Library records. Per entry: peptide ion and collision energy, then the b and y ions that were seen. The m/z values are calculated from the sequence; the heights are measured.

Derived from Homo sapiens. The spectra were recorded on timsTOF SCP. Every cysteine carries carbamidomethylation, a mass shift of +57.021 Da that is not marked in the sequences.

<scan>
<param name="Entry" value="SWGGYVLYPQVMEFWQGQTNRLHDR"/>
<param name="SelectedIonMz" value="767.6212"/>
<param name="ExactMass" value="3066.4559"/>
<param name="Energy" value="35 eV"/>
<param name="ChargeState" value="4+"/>
<mz>274.119 548.784 551.225 612.813 650.293 705.853 763.377 779.387 843.908 909.429 926.441 958.963 1023.493 1071.519 1153.050 1209.592</mz>
<h>675 1000 707 586 777 809 178 573 408 930 57 675 764 764 465 751</h>
<label>"b2" "y9(2+)" "b5" "y10(2+)" "b6" "y11(2+)" "b7" "y12(2+)" "y13(2+)" "y14(2+)" "b8" "y15(2+)" "b9" "y17(2+)" "y18(2+)" "y19(2+)"</label>
</scan>

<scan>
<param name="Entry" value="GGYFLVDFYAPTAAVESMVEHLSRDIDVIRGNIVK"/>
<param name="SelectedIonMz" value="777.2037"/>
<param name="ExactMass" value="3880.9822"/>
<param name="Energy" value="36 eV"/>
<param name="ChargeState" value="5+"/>
<mz>278.114 425.182 538.266 637.334 752.361 898.583</mz>
<h>802 769 1000 744 537 545</h>
<label>"b3" "b4" "b5" "b6" "b7" "y8"</label>
</scan>

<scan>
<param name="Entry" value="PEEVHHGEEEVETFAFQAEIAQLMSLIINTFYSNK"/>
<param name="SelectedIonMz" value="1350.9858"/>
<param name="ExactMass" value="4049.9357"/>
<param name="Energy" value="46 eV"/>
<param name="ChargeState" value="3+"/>
<mz>348.188 511.251 759.367 825.358 873.410 986.494 998.440 1098.479 1099.578 1190.540 1212.662 1299.694 1311.111 1533.232 1589.774</mz>
<h>814 345 682 513 1000 540 655 575 487 690 265 575 770 593 177</h>
<label>"y3" "y4" "y6" "b14(2+)" "y7" "y8" "b17(2+)" "b19(2+)" "y9" "b21(2+)" "y10" "y11" "b23(2+)" "b27(2+)" "b28(2+)"</label>
</scan>

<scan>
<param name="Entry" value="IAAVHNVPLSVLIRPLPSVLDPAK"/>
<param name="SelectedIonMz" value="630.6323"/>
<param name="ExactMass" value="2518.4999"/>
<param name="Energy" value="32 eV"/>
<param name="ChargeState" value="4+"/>
<mz>256.166 303.672 315.203 353.206 401.732 430.230 492.293 543.314 606.336 653.398 705.404 709.940 742.459 759.474 802.990 826.467 859.532 908.059 1002.573 1101.641</mz>
<h>494 1000 1000 650 856 262 387 581 400 538 337 712 663 763 663 506 712 506 363 137</h>
<label>"b3" "b6(2+)" "y3" "b7(2+)" "b8(2+)" "y4" "b5" "y5" "b6" "y12(2+)" "b7" "y13(2+)" "b14(2+)" "y14(2+)" "y15(2+)" "y8" "y16(2+)" "y17(2+)" "b10" "b11"</label>
</scan>

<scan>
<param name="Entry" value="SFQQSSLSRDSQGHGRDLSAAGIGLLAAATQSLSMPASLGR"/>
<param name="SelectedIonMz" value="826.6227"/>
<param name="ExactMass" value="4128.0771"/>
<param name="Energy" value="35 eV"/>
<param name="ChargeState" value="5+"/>
<mz>300.677 432.257 491.225 503.294 600.346 612.286 731.387 818.419 931.503 1018.535 1108.526 1146.594 1186.136 1193.578 1222.089</mz>
<h>682 385 427 474 1000 198 130 609 286 495 328 271 302 505 662</h>
<label>"y6(2+)" "y4" "b4" "y5" "y6" "b11(2+)" "y7" "y8" "y9" "y10" "b21(2+)" "y11" "y25(2+)" "b23(2+)" "b24(2+)"</label>
</scan>

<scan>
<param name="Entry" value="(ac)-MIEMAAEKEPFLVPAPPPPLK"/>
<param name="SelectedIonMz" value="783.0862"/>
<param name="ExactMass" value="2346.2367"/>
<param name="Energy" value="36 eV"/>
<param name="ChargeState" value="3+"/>
<mz>287.142 324.708 408.753 416.185 454.302 473.722 547.225 551.355 586.770 618.263 636.889 648.408 660.304 689.300 716.846 719.445 765.458 816.498 818.342 865.498 901.017 915.566 946.437 947.478 1075.480 1319.601 1432.685 1531.754</mz>
<h>442 1000 587 306 320 476 520 301 228 597 543 573 340 325 398 413 306 699 252 320 612 243 151 107 262 243 315 97</h>
<label>"b2" "y6(2+)" "y8(2+)" "b3" "y4" "b8(2+)" "b4" "y5" "b10(2+)" "b5" "y12(2+)" "y6" "b11(2+)" "b6" "b12(2+)" "y7" "y14(2+)" "y8" "b7" "y16(2+)" "y17(2+)" "y9" "b8" "b17(2+)" "b9" "b11" "b12" "b13"</label>
</scan>

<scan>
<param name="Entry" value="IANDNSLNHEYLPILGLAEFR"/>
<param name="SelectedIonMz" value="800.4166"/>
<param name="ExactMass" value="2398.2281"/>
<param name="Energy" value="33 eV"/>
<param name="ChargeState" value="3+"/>
<mz>299.171 322.187 403.232 414.198 451.230 490.233 508.300 522.267 528.241 564.842 635.351 636.286 692.373 692.828 728.357 741.355 779.425 797.897 805.457 836.446 854.439 882.949 979.459 993.526 1015.594 1051.039 1108.061 1108.502 1384.649</mz>
<h>316 277 539 103 372 496 1000 291 252 39 64 347 582 724 316 347 174 280 319 106 415 305 92 333 340 323 248 170 92</h>
<label>"b3" "y2" "y7(2+)" "b4" "y3" "b9(2+)" "y9(2+)" "y4" "b5" "y10(2+)" "y5" "b11(2+)" "y6" "b12(2+)" "b7" "b13(2+)" "y13(2+)" "b14(2+)" "y7" "y14(2+)" "b15(2+)" "b16(2+)" "b9" "y17(2+)" "y9" "y18(2+)" "y19(2+)" "b10" "b12"</label>
</scan>

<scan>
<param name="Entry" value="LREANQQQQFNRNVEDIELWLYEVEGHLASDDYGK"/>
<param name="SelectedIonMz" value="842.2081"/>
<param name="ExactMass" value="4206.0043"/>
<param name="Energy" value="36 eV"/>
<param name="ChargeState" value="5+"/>
<mz>367.198 482.225 584.315 622.313 710.323 712.374 791.855 848.397 868.405 928.462 941.436 968.491 985.975 1107.038</mz>
<h>724 724 511 745 862 575 745 1000 787 627 819 458 734 904</h>
<label>"y3" "y4" "b5" "b10(2+)" "y13(2+)" "b6" "y14(2+)" "y15(2+)" "y8" "b15(2+)" "y16(2+)" "b8" "b16(2+)" "b18(2+)"</label>
</scan>

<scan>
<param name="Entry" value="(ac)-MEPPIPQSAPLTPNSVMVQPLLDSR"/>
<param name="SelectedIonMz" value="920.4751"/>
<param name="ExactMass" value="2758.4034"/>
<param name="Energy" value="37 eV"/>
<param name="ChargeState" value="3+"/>
<mz>350.703 400.154 490.262 497.206 610.291 700.399 728.385 778.909 828.457 927.526 1075.567 1602.783</mz>
<h>175 810 627 587 984 659 1000 738 770 659 341 71</h>
<label>"y6(2+)" "b3" "y4" "b4" "b5" "y6" "y13(2+)" "y14(2+)" "y7" "y8" "y20(2+)" "b15"</label>
</scan>